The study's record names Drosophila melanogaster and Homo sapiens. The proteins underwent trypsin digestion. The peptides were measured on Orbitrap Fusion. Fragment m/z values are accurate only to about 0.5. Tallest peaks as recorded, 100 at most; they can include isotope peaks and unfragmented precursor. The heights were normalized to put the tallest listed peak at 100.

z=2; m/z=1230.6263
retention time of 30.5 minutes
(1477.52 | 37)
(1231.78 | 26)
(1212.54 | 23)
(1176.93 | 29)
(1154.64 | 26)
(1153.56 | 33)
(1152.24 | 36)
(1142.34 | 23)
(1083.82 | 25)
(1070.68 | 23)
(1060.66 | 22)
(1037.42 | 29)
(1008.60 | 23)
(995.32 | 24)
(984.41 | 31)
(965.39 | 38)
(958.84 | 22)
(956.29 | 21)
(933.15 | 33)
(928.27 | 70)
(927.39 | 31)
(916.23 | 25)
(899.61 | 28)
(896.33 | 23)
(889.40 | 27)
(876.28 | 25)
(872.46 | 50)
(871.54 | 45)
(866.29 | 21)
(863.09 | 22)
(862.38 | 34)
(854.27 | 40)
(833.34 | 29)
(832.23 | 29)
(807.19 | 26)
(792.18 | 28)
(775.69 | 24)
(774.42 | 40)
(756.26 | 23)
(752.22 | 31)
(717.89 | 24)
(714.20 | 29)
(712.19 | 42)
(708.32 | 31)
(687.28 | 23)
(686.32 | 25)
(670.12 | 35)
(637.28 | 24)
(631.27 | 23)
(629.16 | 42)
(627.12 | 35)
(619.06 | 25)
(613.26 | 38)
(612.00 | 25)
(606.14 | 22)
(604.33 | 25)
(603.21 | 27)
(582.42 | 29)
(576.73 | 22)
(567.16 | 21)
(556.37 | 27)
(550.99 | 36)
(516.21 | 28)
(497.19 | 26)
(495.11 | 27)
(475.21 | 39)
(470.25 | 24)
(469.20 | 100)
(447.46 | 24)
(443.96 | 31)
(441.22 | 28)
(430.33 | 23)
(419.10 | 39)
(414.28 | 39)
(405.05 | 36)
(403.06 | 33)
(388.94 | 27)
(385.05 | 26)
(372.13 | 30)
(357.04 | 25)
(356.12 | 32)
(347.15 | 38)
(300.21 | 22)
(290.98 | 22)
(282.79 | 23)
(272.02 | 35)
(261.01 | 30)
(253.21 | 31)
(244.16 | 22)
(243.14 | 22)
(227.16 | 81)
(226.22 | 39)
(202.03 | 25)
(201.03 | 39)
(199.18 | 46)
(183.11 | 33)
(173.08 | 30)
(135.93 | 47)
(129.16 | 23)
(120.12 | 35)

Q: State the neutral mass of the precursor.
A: Subtract 1.00728 from the m/z and multiply the result by 2: 2459.238 Da.

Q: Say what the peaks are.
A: 347.15 (y(3)); 475.21 (y(4)); 1037.42 (y(9)); 774.42 (y(15) 2+); 227.16 (b(2)); 469.20 (b(4)); 582.42 (b(5)); 984.41 (b(9)); 896.33 (b(8)-NH3); 199.18 (a(2)); 441.22 (a(4)); 120.12 (imm F); 470.25 (b(4) isotope)

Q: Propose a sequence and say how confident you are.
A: LIIELC(cam)NGAPAGVDSAQFEQSLK
Reliability: 99%

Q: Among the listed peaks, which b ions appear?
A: b2, b4, b5 and b9.